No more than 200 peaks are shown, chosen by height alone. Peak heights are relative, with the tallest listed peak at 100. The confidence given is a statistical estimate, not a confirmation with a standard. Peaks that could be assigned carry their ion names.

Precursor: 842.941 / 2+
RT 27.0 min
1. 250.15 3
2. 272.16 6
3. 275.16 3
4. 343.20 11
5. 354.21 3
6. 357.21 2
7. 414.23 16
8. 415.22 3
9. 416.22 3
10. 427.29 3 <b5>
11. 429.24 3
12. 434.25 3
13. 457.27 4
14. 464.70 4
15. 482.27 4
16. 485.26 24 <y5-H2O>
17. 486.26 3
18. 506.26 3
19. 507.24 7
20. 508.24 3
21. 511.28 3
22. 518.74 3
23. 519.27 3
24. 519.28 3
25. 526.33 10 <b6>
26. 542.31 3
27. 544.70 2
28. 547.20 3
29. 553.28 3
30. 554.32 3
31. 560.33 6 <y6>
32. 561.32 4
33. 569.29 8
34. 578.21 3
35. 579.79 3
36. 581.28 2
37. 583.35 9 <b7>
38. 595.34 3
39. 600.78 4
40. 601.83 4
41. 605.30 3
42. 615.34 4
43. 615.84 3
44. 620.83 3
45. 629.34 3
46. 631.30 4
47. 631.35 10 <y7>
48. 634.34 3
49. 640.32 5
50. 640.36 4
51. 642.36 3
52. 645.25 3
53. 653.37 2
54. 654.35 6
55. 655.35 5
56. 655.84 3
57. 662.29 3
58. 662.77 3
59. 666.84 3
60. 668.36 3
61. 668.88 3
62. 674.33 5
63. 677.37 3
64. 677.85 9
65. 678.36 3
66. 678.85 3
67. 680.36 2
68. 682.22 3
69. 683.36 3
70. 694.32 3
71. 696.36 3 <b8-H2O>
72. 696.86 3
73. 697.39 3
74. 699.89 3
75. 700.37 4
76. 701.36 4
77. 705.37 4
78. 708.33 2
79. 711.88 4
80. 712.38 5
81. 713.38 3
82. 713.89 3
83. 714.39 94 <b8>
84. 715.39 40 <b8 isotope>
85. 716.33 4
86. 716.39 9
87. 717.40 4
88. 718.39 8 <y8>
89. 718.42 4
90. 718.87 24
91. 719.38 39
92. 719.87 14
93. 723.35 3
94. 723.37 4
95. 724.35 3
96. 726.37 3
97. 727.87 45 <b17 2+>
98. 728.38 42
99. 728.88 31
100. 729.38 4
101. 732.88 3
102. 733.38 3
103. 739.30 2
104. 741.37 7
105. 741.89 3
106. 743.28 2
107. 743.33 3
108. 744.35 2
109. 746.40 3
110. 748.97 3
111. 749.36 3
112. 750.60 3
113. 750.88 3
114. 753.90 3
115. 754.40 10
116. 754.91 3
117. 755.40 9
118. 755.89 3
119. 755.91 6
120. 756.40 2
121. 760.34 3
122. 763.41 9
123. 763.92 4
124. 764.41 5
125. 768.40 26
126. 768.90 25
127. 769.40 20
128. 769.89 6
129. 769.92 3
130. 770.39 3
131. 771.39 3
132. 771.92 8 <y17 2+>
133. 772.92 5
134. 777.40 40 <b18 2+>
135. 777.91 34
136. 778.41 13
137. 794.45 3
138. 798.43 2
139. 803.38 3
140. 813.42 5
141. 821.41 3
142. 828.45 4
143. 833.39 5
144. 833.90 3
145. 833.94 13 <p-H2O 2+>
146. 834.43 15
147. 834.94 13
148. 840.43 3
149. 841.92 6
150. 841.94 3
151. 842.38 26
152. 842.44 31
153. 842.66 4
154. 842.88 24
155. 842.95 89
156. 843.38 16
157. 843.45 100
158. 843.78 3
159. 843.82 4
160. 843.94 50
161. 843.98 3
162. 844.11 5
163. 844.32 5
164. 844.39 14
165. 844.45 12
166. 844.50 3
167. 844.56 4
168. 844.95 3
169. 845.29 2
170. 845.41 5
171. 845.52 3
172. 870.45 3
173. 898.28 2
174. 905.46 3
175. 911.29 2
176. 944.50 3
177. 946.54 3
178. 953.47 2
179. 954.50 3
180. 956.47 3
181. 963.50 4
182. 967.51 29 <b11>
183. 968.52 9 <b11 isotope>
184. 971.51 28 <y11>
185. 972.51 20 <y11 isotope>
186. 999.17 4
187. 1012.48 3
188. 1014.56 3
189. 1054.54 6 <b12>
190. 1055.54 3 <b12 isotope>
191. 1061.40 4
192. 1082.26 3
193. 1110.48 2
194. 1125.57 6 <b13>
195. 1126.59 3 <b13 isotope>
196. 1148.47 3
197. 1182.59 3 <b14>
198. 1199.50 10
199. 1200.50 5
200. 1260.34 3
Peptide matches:
  AAAGRVGMPGVSAGGNTVL 0.99
Backbone bonds with an ion: 11 of 18; Specificity: one end was not made by the enzyme; Residues the ladder does not order: A3-R5, P9-V11, G15-T17

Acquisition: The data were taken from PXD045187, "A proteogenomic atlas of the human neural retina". The sample was obtained from Homo sapiens. Conditions of this sample: material: neural retina; clinical group: healthy (no visual impairment). Proteolysis: chymotrypsin. The peptides were measured on timsTOF Pro 2. Fragment tolerance: 0.5 m/z.